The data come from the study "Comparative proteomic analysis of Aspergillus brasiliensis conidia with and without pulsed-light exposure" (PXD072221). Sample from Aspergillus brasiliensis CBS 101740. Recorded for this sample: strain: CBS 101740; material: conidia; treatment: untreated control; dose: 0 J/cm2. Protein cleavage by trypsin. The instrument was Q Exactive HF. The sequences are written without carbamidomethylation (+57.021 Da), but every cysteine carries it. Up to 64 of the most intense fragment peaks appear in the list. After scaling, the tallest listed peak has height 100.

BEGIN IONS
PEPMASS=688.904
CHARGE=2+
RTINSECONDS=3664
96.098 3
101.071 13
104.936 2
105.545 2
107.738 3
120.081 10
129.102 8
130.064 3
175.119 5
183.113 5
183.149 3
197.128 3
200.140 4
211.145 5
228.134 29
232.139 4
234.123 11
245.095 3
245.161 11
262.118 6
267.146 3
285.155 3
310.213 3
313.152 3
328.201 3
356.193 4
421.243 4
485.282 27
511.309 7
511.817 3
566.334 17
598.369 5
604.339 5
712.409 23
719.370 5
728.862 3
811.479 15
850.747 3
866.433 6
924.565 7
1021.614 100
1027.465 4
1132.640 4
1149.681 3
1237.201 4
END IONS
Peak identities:
* 175.119 = y1 +R
* 232.139 = y2 +G
* 485.282 = y5 +PGV
* 598.369 = y6 +L
* 712.409 = y7 +N
* 811.479 = y8 +V
* 924.565 = y9 +L
* 1021.614 = y10 +P
* 511.309 = y10^2
* 1149.681 = y11 +Q
* 228.134 = b3 +AGV
* 356.193 = b4 +Q
* 566.334 = b6 +PL
* 1132.640 = y11-NH3
* 101.071 = a2
* 200.140 = a3
* 183.149 = internal PL-CO
* 211.145 = internal PL
* 285.155 = internal GVQ
* 310.213 = internal PLV
Likeliest peptide: AGVQPLVNLPGVGR - near certain, 99%
Formula: C61H105N19O17
Organism: Aspergillus brasiliensis
Precursor neutral mass: 1375.793 Da